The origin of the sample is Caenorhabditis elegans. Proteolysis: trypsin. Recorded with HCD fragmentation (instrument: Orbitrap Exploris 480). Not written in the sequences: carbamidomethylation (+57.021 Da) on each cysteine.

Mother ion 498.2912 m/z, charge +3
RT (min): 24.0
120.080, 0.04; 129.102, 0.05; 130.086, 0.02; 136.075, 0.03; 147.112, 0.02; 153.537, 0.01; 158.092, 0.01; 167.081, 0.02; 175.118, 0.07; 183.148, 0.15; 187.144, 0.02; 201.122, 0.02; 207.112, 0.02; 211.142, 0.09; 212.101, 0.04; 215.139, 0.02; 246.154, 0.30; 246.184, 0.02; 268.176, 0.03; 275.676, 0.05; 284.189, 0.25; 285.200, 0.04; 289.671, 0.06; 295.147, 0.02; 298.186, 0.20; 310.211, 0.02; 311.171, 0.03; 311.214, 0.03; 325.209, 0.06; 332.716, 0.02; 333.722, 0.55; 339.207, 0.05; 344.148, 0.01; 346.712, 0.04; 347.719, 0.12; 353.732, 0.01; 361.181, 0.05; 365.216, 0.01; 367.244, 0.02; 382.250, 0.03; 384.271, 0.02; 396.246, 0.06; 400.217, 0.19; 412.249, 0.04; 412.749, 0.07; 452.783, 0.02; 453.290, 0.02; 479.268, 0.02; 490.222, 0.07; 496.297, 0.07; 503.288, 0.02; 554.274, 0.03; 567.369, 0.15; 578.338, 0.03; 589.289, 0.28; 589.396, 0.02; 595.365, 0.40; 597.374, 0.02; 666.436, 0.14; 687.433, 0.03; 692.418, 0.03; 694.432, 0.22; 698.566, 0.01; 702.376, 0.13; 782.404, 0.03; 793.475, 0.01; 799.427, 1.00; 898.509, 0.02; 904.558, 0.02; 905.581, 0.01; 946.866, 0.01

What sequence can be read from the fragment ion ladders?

From precursor m/z 498.2912 and charge 3+, the neutral mass comes to 1491.852 Da.

y series, read from the C-terminus, beginning at water plus a proton (19.018):
y1 175.118: +156.100 = R
y2 246.154: +71.036 = A
y3 361.181: +115.027 = D
y4 490.222: +129.041 = E
y5 589.289: +99.067 = V
y6 702.376: +113.087 = L/I
y7 799.427: +97.051 = P
What is left from the last y ion to MH+: 693.43 = an unread stretch

b ladder from the N-terminus, baseline proton = 1.007:
b2 285.200: +284.193 = tentatively K + R, order unknown
b3 382.250: +97.050 = P
b4 496.297: +114.047 = N
b5 595.365: +99.068 = V
b6 694.432: +99.067 = V
b8 904.558: +210.126 = tentatively L/I + P, order unknown

Partial sequence: [gap 284.193]PNVVPLVEDAR. Any L could be I.

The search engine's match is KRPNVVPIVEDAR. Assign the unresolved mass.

The gap of 284.193 is KR, calculated 284.196.
Peptide mass: 1491.852 Da (calculated).

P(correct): 99%
Peak labels: 158.092: y_1-NH3 | 175.118: y_1 | 183.148: int(PI-CO) | 211.142: int(PI) | 212.101: int(PN) | 246.154: y_2 | 268.176: b_2-NH3 | 285.200: b_2 | 289.671: b_5-NH3++ | 295.147: y_5++ | 298.186: b_5++ | 310.211: int(VPI) | 311.171: int(PNV) | 339.207: b_6-NH3++ | 347.719: b_6++ | 361.181: y_3 | 382.250: b_3 | 396.246: b_7++ | 400.217: y_7++ | 452.783: b_8++ | 479.268: b_4-NH3 | 490.222: y_4 | 496.297: b_4 | 567.369: a_5 | 578.338: b_5-NH3 | 589.289: y_5 | 595.365: b_5 | 666.436: a_6 | 694.432: b_6 | 702.376: y_6 | 782.404: y_7-NH3 | 799.427: y_7 | 904.558: b_8